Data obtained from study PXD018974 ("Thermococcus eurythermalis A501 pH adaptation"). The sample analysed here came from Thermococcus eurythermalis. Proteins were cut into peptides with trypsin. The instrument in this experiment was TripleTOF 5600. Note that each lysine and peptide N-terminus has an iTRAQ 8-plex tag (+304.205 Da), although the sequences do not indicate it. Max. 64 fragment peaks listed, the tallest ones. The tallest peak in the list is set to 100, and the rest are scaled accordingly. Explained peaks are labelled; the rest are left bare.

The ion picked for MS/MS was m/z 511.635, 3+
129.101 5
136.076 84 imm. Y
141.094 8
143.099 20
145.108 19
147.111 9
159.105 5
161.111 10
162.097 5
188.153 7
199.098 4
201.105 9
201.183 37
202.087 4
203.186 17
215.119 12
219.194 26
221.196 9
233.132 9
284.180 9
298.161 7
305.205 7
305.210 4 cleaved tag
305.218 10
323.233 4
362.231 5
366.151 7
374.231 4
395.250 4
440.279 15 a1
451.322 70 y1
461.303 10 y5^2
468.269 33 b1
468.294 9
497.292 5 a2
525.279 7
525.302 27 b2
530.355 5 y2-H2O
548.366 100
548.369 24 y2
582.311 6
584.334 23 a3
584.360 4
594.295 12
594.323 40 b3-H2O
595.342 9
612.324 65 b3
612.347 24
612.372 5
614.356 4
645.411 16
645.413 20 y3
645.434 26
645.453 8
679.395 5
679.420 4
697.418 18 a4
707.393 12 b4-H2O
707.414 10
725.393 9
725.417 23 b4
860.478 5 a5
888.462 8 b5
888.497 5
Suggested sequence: YGSIYPPK
Posterior probability: 0.99
Modifications: only the fixed ones; Calculated mass: 1531.8860 Da; Bonds covered: 7 of 7; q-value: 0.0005; Protein: Metal-dependent carboxypeptidase (TEU_02665, A0A097QS83); Location: 467-474; Species: Thermococcus eurythermalis; Residues the ladder does not order: none